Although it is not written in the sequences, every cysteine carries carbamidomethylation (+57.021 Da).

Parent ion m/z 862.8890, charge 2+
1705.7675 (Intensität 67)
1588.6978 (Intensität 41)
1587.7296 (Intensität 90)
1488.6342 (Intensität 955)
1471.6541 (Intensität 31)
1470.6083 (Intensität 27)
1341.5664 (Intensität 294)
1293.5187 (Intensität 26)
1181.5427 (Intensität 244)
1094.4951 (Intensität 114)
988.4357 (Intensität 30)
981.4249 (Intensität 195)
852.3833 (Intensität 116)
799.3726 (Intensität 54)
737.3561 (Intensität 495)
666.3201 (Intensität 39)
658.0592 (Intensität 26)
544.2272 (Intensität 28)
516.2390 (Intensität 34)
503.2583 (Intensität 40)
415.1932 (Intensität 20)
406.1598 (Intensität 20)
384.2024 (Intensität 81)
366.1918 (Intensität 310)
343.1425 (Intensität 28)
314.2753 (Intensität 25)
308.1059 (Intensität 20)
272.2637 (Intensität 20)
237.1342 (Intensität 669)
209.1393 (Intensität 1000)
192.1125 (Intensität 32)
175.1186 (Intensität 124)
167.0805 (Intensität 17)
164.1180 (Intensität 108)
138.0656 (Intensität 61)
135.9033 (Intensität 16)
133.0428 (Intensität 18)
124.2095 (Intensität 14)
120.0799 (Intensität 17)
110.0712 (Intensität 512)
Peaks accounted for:
175.1186: y1
503.2583: y4
666.3201: y5
737.3561: y6
852.3833: y7
981.4249: y8
1181.5427: y10
1341.5664: y11
1488.6342: y12
237.1342: b2
384.2024: b3
544.2272: b4
415.1932: y3-NH3
366.1918: b3-H2O
209.1393: a2
516.2390: a4
308.1059: FC internal
110.0712: immonium H
120.0799: immonium F
133.0428: immonium C(cam)
First choice: HVFCSIEDAYAQER - confident, 99%
Modifications: only the fixed ones
Elemental formula: C74H109N21O25S
Calculated monoisotopic mass: 1723.7624 Da
Precursor error: +0.6 ppm
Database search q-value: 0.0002
Measured neutral mass: 1723.763 Da
Residues the ladder does not order: H1-V2, S5-I6, A11-E13

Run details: The digesting enzyme was trypsin. Acquisition was done on Orbitrap Fusion Lumos.